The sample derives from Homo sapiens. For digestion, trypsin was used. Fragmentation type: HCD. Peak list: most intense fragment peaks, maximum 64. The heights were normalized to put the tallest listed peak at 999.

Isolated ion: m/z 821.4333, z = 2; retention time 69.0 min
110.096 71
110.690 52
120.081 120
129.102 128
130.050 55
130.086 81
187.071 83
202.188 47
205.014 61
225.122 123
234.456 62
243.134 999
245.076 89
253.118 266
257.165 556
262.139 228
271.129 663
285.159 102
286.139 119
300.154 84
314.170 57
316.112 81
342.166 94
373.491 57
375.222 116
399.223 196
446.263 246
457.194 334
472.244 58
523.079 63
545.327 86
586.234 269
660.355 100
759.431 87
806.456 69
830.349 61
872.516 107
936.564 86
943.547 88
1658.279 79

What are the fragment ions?
- 262.139: y_2
- 375.222: y_3
- 446.263: y_4
- 545.327: y_5
- 660.355: y_6
- 759.431: y_7
- 872.516: y_8
- 943.547: y_9
- 271.129: b_2
- 342.166: b_3
- 457.194: b_4
- 586.234: b_5
- 129.102: y_1-H2O
- 130.086: y_1-NH3
- 253.118: b_2-H2O
- 130.050: a_1
- 243.134: a_2
- 314.170: a_3
- 187.071: int AD
- 245.076: int DE
- 286.139: int DVA
- 300.154: int LAD
- 316.112: int ADE
- 399.223: int ALVD

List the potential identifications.
[Acetyl]-DLADELALVDVALDK, almost certain

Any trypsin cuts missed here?
There are none.

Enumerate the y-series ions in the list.
y2, y3, y4, y5, y6, y7, y8 and y9.

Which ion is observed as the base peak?
The annotation at m/z 243.134 is a_2, which stands for the first 2 residues (DL), charge 1+, minus CO.